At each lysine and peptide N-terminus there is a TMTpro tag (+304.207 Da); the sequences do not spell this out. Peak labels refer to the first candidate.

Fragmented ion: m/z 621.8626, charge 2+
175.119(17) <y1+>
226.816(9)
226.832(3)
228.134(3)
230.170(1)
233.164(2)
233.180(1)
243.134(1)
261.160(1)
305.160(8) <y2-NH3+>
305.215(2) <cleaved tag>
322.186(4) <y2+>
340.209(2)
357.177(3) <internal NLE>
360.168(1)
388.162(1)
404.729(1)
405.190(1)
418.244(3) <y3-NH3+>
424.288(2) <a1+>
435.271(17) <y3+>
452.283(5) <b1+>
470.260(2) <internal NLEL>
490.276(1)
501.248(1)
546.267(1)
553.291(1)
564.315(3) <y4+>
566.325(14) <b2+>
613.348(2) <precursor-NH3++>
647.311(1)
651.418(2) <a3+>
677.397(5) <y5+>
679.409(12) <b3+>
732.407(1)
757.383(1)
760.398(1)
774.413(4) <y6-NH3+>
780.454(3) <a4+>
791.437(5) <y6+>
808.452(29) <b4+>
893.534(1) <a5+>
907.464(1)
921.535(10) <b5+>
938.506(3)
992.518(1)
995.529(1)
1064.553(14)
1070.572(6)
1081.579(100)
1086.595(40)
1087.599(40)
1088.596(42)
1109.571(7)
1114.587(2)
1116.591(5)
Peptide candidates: {"FNLELFR": "99%"}
Mods: only the fixed ones
Precursor mass error: +1.1 ppm
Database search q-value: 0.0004
Source protein: Isovaleryl-CoA dehydrogenase (Bd1201, Q6MNP2)
Location: 71-77
Measured neutral mass: 1241.711 Da

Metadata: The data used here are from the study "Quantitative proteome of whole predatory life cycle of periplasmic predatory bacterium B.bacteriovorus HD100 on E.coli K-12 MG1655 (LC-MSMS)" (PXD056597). Sample source (organism): Bdellovibrio bacteriovorus HD100. Conditions of this sample: strain: HD100 and K-12 MG1655; material: cell pellet; genotype: wild type; medium: Ca/HEPES buffer. Peptides were produced with trypsin as the protease. Analysis was carried out on Orbitrap Fusion Lumos.